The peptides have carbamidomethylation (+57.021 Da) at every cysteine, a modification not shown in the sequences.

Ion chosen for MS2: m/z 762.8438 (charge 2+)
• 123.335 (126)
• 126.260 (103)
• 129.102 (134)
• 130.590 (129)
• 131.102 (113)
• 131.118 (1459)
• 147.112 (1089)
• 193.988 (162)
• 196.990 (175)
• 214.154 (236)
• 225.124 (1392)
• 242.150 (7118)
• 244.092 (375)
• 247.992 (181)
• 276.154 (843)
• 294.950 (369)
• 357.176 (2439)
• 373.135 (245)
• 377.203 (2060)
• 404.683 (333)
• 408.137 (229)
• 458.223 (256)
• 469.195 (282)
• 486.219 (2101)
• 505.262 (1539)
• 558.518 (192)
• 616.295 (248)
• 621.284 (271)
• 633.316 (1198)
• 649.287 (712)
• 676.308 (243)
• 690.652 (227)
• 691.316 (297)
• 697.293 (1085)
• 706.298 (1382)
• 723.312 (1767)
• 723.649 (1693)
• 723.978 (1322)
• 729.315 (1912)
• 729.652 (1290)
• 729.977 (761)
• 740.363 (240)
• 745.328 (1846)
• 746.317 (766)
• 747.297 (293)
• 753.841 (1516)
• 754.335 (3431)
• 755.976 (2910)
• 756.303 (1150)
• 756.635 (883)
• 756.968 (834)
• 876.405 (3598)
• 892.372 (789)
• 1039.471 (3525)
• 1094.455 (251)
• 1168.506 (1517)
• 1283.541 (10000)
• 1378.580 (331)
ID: LQDEYDQQQTEK
Estimated probability: 99%
Alternative assignments: n/a
Chemical formula: C63H97N17O27; Precursor mass error: -0.6 ppm; Share of listed intensity explained: 70%; Taxon: Homo sapiens; Order not shown by the fragments: D6-Q7
Peak annotations:
y(10)	1283.541
b(2)	242.150
y(7)	876.405
y(8)	1039.471
prec-NH3^2	754.335
b(3)	357.176
b(4)	486.219
y(3)	377.203
y(4)	505.262
y(9)	1168.506
prec-H2O^2	753.841
b(2)-NH3	225.124
y(11)^2	706.298
y(5)	633.316
y(1)	147.112
y(11)-H2O^2	697.293
y(2)	276.154
b(7)	892.372
b(5)	649.287
int QD	244.092
b(11)	1378.580
b(6)-NH3	747.297
b(4)-NH3	469.195
a(5)	621.284
a(4)	458.223
y(5)-NH3	616.295
int QDE	373.135
a(2)	214.154
int DEY	408.137
y(1)-H2O	129.102

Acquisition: This one is from Homo sapiens. Tandem mass spectra were obtained by HCD.